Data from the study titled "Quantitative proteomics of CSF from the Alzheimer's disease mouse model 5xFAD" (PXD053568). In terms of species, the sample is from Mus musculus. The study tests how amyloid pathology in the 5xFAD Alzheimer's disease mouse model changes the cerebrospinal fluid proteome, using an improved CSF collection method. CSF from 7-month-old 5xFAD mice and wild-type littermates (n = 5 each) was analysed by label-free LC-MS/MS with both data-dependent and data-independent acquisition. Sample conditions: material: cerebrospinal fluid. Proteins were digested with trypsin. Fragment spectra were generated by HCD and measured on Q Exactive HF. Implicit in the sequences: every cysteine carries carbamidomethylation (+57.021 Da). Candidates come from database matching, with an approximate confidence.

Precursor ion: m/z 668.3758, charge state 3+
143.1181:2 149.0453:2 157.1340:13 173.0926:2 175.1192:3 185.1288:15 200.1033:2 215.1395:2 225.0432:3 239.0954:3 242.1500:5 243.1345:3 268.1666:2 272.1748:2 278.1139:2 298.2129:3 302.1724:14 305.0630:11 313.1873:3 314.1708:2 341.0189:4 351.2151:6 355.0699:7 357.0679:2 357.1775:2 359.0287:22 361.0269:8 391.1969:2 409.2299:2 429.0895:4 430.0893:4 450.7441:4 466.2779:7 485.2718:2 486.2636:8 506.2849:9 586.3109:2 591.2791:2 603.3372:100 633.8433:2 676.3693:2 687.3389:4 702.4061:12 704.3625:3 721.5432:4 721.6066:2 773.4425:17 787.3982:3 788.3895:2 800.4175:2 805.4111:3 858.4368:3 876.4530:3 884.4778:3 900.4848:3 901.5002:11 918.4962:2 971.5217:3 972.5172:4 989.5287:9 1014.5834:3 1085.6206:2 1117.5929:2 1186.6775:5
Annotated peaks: 409.2299 is y3, 506.2849 is y4, 603.3372 is y5, 302.1724 is y5²⁺, 702.4061 is y6, 773.4425 is y7, 901.5002 is y8, 1014.5834 is y9, 1085.6206 is y10, 1186.6775 is y11, 185.1288 is b2, 298.2129 is b3, 704.3625 is b6, 918.4962 is b8, 989.5287 is b9, 586.3109 is y5-NH3, 884.4778 is y8-NH3, 687.3389 is b6-NH3, 800.4175 is b7-NH3, 900.4848 is b8-H2O, 971.5217 is b9-H2O, 157.1340 is a2, 676.3693 is a6, 173.0926 is int TA, 200.1033 is int QA, 215.1395 is int IT, 242.1500 is int LQ, 243.1345 is int LE, 268.1666 is int AVP, 278.1139 is int NY, 313.1873 is int ALQ, 314.1708 is int ALE, 351.2151 is int PPR, 357.1775 is int LEN, 391.1969 is int NYI, 972.5172 is b9-H2O M+1
Peptide call: LALENYITALQAVPPRPH
Match probability: 0.99
Modifications: none
Elemental formula: C92H147N25O25
Monoisotopic mass: 2002.1000 Da
Error: +2.8 ppm
Share of listed intensity explained: 69%
Taxon: Mus musculus
Stretches of unproven order: L1-A2, E4-Y6, R16-H18